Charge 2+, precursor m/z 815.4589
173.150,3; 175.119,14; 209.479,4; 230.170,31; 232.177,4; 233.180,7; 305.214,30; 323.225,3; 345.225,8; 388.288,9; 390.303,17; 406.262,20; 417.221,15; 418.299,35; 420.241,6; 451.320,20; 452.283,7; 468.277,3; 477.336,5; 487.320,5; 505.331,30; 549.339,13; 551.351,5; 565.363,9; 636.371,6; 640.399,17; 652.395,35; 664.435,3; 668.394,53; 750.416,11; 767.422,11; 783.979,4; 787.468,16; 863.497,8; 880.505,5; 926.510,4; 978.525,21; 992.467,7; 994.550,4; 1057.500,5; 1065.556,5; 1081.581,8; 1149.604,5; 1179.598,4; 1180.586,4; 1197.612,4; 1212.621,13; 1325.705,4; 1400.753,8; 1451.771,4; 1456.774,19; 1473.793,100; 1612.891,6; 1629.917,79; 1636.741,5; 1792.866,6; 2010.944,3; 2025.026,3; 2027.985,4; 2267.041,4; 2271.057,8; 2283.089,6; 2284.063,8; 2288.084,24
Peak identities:
305.214	tag ion
390.303	a1
418.299	b1
451.320	y1
549.339	b2
565.363	y2
636.371	b3
652.395	y3
750.416	b4
767.422	y4
863.497	b5
880.505	y5
978.525	b6
994.550	y6
1065.556	b7
1081.581	y7
1179.598	b8
1212.621	y8
1629.917	precursor
First choice: (+304.21)-IMSNLDSNK(+304.21)
Match probability: 99%
Competing matches: none
Mods: a TMTpro tag on the N-terminus and a TMTpro tag on K9 | Monoisotopic mass: 1628.9053 Da | Intensity explained: 40% | Source protein: Protein S100 (LOC103054655, A0A9F5IX15) | Taxon: Python bivittatus

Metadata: Taxon: Python bivittatus. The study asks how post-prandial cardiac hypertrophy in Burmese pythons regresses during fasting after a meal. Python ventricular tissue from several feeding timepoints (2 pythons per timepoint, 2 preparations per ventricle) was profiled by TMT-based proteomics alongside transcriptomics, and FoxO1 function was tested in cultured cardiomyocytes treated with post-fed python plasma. Recorded for this sample: material: heart ventricle tissue; mixed: pooled feeding timepoints (TMT multiplex). Cleavage enzyme: trypsin. These spectra were measured on Q Exactive HF-X. Processing: isotope clusters collapsed and converted to charge 1; other peaks left as measured.